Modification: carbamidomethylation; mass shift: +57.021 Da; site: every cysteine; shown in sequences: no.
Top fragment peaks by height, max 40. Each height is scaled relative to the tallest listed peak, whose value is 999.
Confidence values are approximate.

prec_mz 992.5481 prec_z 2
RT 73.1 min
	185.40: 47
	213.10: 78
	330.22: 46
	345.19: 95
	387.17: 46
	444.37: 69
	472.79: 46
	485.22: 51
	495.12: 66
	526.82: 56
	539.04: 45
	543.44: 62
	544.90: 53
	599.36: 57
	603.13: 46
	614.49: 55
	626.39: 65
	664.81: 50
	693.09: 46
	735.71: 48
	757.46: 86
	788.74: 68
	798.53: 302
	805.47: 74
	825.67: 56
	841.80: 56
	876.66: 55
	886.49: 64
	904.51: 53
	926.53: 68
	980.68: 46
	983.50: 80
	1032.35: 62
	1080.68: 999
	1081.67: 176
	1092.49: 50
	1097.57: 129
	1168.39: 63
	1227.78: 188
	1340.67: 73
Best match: LVASGSELFPGQPGTVVAVR (prob. 0.99)
Modified residues: none; Molecular formula: C89H146N24O27; Mass error: +1.4 ppm; Explained intensity: 60%; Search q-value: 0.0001; From protein: ABC-type nitrate/sulfonate/bicarbonate transport systems periplasmic components-like protein (Mchl_3663, B7KWC5); Species: Methylorubrum extorquens; Precursor neutral mass: 1983.082 Da
Labelled peaks: 213.10 (b(2)+), 345.19 (y(3)+), 444.37 (y(4)+), 543.44 (y(5)+), 614.49 (y(12)++), 735.71 (y(14)++), 757.46 (b(8)+), 798.53 (y(8)+), 876.66 (a(9)+), 904.51 (b(9)+), 926.53 (y(9)+), 1080.68 (y(11)+), 1081.67 (y(11)+ 13C), 1227.78 (y(12)+)

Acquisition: The sample originates from Methylorubrum extorquens PA1. Experimental condition: strain: PA1; material: bacterial cells; setting: in planta (Arabidopsis thaliana phyllosphere). Proteolysis: trypsin. The instrument was Orbitrap Fusion, and the fragmentation method was HCD. Fragment tolerance: 0.5 m/z.